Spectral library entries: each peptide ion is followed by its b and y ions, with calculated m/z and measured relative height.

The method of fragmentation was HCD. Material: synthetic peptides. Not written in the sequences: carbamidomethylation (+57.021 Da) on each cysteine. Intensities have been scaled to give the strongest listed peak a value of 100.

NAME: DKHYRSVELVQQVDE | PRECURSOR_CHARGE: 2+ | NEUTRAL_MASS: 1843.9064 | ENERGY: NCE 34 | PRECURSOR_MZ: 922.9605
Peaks
[148.060,58%] = y1
[263.087,45%] = y2
[508.251,42%] = b8^2+
[564.793,100%] = b9^2+
[614.328,81%] = b10^2+
[678.357,74%] = b11^2+
[742.386,36%] = b12^2+
[886.453,33%] = b7
[1015.496,37%] = b8
[1128.580,44%] = b9
[1227.648,45%] = b10
[1355.707,29%] = b11
END

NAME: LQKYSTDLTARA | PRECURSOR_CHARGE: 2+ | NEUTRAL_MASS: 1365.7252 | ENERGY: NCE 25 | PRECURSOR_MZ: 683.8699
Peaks
[242.150,56%] = b2
[246.156,1%] = y2
[317.193,3%] = y3
[370.245,13%] = b3
[418.241,5%] = y4
[531.325,11%] = y5
[533.308,24%] = b4
[563.299,100%] = y10^2+
[620.340,4%] = b5
[627.328,16%] = y11^2+
[639.346,10%] = b11^2+
[646.352,7%] = y6
[721.388,2%] = b6
[747.400,12%] = y7
[834.432,43%] = y8
[836.415,5%] = b7
[949.499,1%] = b8
[997.495,64%] = y9
[1121.584,1%] = b10
[1125.590,43%] = y10
END

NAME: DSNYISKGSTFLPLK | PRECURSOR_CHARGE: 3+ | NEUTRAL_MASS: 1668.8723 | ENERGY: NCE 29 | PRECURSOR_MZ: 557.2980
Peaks
[147.113,37%] = y1
[203.066,26%] = b2
[260.197,10%] = y2
[317.109,24%] = b3
[357.250,100%] = y3
[359.729,3%] = y6^2+
[433.206,4%] = b8^2+
[470.334,22%] = y4
[480.173,20%] = b4
[495.803,26%] = y9^2+
[539.319,69%] = y10^2+
[595.861,76%] = y11^2+
[617.402,25%] = y5
[677.392,64%] = y12^2+
[718.450,20%] = y6
[734.414,60%] = y13^2+
[777.930,12%] = y14^2+
[805.482,11%] = y7
[862.503,62%] = y8
[990.598,10%] = y9
[1077.630,27%] = y10
END

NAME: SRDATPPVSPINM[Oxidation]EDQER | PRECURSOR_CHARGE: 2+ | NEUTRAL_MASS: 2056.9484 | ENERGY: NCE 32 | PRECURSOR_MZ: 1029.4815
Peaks
[175.119,42%] = y1
[244.140,14%] = b2
[359.167,47%] = b3
[430.204,13%] = b4
[432.220,100%] = y3
[531.252,49%] = b5
[547.247,17%] = y4
[676.290,8%] = y5
[764.359,34%] = y13^2+
[824.426,17%] = b8
[911.458,17%] = b9
[1121.595,8%] = b11
[1147.505,7%] = y9
[1234.537,5%] = y10
[1527.711,19%] = y13
[1626.743,18%] = b15
[1699.796,9%] = y15
[1883.844,9%] = b17
END

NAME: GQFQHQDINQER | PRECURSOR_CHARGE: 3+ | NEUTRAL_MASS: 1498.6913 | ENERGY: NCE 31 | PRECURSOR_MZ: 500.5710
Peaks
[175.119,17%] = y1
[186.087,57%] = b2
[273.635,2%] = y4^2+
[304.162,10%] = y2
[330.177,4%] = y5^2+
[333.156,5%] = b3
[421.183,2%] = b7^2+
[432.220,26%] = y3
[451.720,1%] = y7^2+
[520.249,100%] = y8^2+
[546.263,92%] = y4
[584.279,6%] = y9^2+
[598.273,1%] = b5
[657.813,94%] = y10^2+
[659.347,26%] = y5
[726.332,2%] = b6
[774.374,39%] = y6
[841.359,18%] = b7
[902.433,44%] = y7
[1039.492,31%] = y8
END

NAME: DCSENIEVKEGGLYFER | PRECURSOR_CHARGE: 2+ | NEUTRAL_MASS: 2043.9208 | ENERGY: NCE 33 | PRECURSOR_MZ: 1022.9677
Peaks
[175.119,36%] = y1
[276.065,48%] = b2
[304.162,7%] = y2
[363.097,17%] = b3
[451.230,14%] = y3
[492.139,11%] = b4
[606.182,24%] = b5
[614.293,14%] = y4
[719.266,22%] = b6
[720.380,9%] = y12^2+
[727.377,7%] = y5
[777.402,6%] = y13^2+
[784.399,12%] = y6
[841.420,82%] = y7
[885.439,6%] = y15^2+
[970.463,81%] = y8
[1098.558,100%] = y9
[1197.626,71%] = y10
[1326.669,83%] = y11
[1439.753,17%] = y12
[1553.796,16%] = y13
[1682.838,7%] = y14
END

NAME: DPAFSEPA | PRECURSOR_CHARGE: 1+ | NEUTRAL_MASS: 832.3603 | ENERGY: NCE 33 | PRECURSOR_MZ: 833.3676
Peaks
[187.108,40%] = y2
[213.087,28%] = b2
[284.124,100%] = b3
[431.193,22%] = b4
[518.225,13%] = b5
[647.267,9%] = b6
END

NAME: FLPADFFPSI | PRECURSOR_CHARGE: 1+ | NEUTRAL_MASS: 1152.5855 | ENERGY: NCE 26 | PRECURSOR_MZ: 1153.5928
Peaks
[316.187,35%] = y3
[463.255,41%] = y4
[544.277,12%] = b5
[691.345,38%] = b6
[838.413,100%] = b7
[893.440,74%] = y8
[1022.498,8%] = b9
END

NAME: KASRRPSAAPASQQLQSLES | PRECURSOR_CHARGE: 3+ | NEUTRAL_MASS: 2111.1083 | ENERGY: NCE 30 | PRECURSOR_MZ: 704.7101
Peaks
[106.050,6%] = y1
[200.139,2%] = b2
[235.092,11%] = y2
[348.177,4%] = y3
[435.209,4%] = y4
[463.270,8%] = b9^2+
[547.315,15%] = b11^2+
[563.267,3%] = y5
[590.831,12%] = b12^2+
[654.860,42%] = b13^2+
[676.351,3%] = y6
[718.889,100%] = b14^2+
[775.432,65%] = b15^2+
[839.461,69%] = b16^2+
[882.977,32%] = b17^2+
[925.533,26%] = b9
[939.519,30%] = b18^2+
[1004.040,5%] = b19^2+
END